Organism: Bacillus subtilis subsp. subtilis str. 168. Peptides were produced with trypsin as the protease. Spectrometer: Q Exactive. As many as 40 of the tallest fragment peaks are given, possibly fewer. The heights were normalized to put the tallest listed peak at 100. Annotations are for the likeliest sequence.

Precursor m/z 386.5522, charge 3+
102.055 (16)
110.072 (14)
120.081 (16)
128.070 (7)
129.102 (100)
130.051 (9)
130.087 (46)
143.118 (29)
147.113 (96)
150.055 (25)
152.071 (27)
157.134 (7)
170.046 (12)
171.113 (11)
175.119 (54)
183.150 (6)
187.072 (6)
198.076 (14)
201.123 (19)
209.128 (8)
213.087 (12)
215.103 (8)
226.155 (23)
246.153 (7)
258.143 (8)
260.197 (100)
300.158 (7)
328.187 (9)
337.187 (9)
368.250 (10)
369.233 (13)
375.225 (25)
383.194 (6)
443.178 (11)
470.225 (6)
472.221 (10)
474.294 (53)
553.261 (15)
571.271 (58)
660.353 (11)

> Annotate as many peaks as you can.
{"260.197": "y2", "129.102": "y1-H2O", "147.113": "y1", "571.271": "b5", "474.294": "y4", "130.087": "y1-NH3", "375.225": "y3", "226.155": "b2", "102.055": "immonium E", "553.261": "b5-H2O", "443.178": "PEDT internal", "337.187": "b3-H2O", "328.187": "IVD internal", "215.103": "VD internal", "209.128": "b2-NH3", "470.225": "b4"}

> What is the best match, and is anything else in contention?
* KPEDTIVDIK (prob. 99%)

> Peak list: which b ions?
b2, b4 and b5.